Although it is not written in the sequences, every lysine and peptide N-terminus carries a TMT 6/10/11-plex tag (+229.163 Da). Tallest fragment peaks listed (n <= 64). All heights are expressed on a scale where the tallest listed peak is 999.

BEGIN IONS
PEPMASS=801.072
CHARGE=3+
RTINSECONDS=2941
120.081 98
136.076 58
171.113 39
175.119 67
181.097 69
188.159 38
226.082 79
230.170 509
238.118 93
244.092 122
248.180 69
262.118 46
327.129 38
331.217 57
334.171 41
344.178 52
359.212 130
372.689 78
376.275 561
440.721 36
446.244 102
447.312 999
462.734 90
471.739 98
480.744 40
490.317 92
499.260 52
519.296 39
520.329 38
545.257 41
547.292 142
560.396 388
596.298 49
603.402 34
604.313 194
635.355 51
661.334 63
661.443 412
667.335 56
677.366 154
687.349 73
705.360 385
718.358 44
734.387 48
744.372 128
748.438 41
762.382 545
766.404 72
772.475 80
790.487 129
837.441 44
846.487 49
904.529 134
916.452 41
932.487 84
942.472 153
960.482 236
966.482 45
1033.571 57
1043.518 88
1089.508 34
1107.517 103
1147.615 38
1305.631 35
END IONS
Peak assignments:
120.081,imm(F)
226.082,internal-NE-H2O
230.170,tag ion
244.092,internal-NE
262.118,internal-FN
331.217,a1
344.178,internal-ETI
359.212,b1
376.275,y1
446.244,b2
447.312,y2
519.296,a3
547.292,b3
560.396,y3
604.313,b4
661.443,y4
677.366,a5
687.349,b5-H2O
705.360,b5
734.387,a6
744.372,b6-H2O
762.382,b6
772.475,y5-H2O
790.487,y5
904.529,y6
932.487,a8
942.472,b8-H2O
960.482,b8
1033.571,y7
1043.518,b9-CH4SO
1089.508,b9-H2O
1107.517,b9
1147.615,y8
Top hit: ESTGTGPTM[Oxidation]FNENETIAK (confidence 0.99)
Explained intensity: 79%
Bonds covered: 16 of 17
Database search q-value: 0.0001
Source protein: Vacuolar protein sorting-associated protein 26 (Vps26, Q9W552)
Protein positions: 212-229
Species: Drosophila melanogaster
Neutral mass: 2400.194 Da
Order taken from the database: P7-T8

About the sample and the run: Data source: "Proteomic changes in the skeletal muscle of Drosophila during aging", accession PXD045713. The sample derives from Drosophila melanogaster. Sample details: run type: fraction series; strain: w1118; material: thorax (skeletal muscle), male; mixed conditions: age 1 week and 8 weeks; fraction: 6. Digest: trypsin. Mass spectrometer Orbitrap Fusion, fragmentation HCD.